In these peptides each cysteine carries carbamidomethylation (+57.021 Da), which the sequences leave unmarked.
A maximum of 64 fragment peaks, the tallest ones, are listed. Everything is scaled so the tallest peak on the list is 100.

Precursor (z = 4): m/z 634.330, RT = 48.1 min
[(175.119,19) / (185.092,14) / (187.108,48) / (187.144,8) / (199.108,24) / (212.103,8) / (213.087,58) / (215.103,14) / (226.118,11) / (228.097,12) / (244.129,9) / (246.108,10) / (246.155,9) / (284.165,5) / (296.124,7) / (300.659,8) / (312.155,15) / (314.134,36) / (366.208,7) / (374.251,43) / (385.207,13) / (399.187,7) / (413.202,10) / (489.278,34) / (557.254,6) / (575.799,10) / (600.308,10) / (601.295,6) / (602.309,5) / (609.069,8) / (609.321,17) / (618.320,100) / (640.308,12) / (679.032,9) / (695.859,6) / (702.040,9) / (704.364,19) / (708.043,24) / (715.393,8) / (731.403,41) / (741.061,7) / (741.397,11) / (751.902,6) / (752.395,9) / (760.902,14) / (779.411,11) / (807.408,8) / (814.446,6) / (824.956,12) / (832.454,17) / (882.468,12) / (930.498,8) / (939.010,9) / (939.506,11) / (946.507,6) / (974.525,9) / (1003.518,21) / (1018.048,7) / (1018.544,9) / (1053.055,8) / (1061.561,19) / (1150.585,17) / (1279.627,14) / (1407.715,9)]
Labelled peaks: 175.119 -> y1 +R, 246.155 -> y2 +A, 374.251 -> y3 +K, 489.278 -> y4 +D, 618.320 -> y5 +E, 731.403 -> y6 +L, 366.208 -> y6^2, 832.454 -> y7 +T, 1003.518 -> y9 +GN, 1150.585 -> y10 +F, 575.799 -> y10^2, 1279.627 -> y11 +E, 1407.715 -> y12 +K, 704.364 -> y12^2, 760.902 -> y13^2 +L, 824.956 -> y14^2 +K, 882.468 -> y15^2 +D, 939.010 -> y16^2 +L, 974.525 -> y17^2 +A, 1018.048 -> y18^2 +S, 679.032 -> y18^3, 1061.561 -> y19^2 +S, 708.043 -> y19^3, 741.061 -> y20^3 +V, 779.411 -> y21^3 +D, 609.069 -> y22^4 +P, 199.108 -> b2 +TP, 314.134 -> b3 +D, 413.202 -> b4 +V, 600.308 -> y5-H2O, 601.295 -> y5-NH3, 300.659 -> y5-H2O^2, 814.446 -> y7-H2O, 695.859 -> y12-NH3^2, 751.902 -> y13-H2O^2, 752.395 -> y13-NH3^2, 930.498 -> y16-NH3^2, 1053.055 -> y19-NH3^2, 296.124 -> b3-H2O, 385.207 -> a4, 185.092 -> int(PD-CO), 187.108 -> int(VS), 213.087 -> int(PD), 215.103 -> int(DV), 228.097 -> int(SSA-H2O), 244.129 -> int(DK), 246.108 -> int(SSA), 312.155 -> int(PDV), 399.187 -> int(PDVS), 557.254 -> int(PDVSSA), 609.321 -> y22^4 13C, 741.397 -> y20^3 13C, 939.506 -> y16^2 13C, 1018.544 -> y18^2 13C
Proposed sequence: TPDVSSALDKLKEFGNTLEDKAR
Estimated confidence: confident
PTMs: none
Formula: C109H180N30O39
Share of listed intensity explained: 92%
Organism: Homo sapiens
Measured neutral mass: 2533.291 Da
Residues the ladder does not order: G15-N16

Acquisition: Sampled organism(s): Homo sapiens. Conditions of this sample: material: lung tissue; clinical group: adjacent non-tumor lung; method: label-free LC-MS/MS, Q Exactive, basic reversed-phase fractionation; fraction: bRPLC fraction 12. The spectra were recorded with HCD fragmentation.